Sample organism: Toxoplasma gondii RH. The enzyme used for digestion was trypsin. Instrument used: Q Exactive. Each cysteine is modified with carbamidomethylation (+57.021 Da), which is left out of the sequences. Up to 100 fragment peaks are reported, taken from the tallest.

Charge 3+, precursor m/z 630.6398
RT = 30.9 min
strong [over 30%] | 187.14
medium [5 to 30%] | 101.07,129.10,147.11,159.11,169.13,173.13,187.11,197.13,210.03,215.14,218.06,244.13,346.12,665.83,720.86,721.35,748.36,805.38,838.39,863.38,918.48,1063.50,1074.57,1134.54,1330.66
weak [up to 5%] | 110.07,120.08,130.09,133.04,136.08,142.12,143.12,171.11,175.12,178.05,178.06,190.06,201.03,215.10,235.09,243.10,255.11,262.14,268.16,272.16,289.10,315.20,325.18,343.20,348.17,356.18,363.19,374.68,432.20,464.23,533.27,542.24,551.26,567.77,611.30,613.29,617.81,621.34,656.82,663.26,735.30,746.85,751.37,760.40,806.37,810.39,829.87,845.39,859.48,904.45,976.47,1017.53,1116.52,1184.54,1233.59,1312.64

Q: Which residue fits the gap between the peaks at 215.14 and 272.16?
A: Peak-to-peak difference 57.02; matches glycine (G), residue mass 57.02.

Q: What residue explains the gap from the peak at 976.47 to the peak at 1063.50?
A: The spacing of 87.03 matches serine (S), whose residue mass is 87.03.

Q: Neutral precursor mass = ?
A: 1888.898 Da, found by subtracting 1.00728 from the m/z and multiplying the difference by 3.

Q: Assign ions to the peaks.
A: 147.11 = y1 +K, 262.14 = y2 +D, 363.19 = y3 +T, 464.23 = y4 +T, 611.30 = y5 +F, 748.36 = y6 +H, 374.68 = y6(2+), 863.38 = y7 +D, 976.47 = y8 +L, 1063.50 = y9 +S, 1134.54 = y10 +A, 567.77 = y10(2+), 1330.66 = y12 +PV, 665.83 = y12(2+), 838.39 = y15(2+) +GCQ, 215.14 = b2 +TL, 272.16 = b3 +G, 129.10 = y1-18, 130.09 = y1-17, 244.13 = y2-18, 845.39 = y7-18, 1116.52 = y10-18, 1312.64 = y12-18, 656.82 = y12-18(2+), 720.86 = y13-18(2+), 721.35 = y13-17(2+), 829.87 = y15-17(2+), 197.13 = b2-18, 542.24 = b5-18, 810.39 = b8-17, 187.14 = a2, 143.12 = int LG-28, 171.11 = int LG, 190.06 = int GC-28, 218.06 = int GC, 268.16 = int PVA, 289.10 = int CQ, 325.18 = int QPV, 346.12 = int GCQ, 101.07 = Imm-Q, 110.07 = Imm-H, 120.08 = Imm-F, 133.04 = Imm-C(cam)

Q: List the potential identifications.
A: TLGCQPVASLDHFTTDK
Confidence: secure

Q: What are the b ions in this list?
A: b2 and b3.

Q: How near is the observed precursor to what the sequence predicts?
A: Calculated m/z 630.6402 implies an error of -0.7 ppm.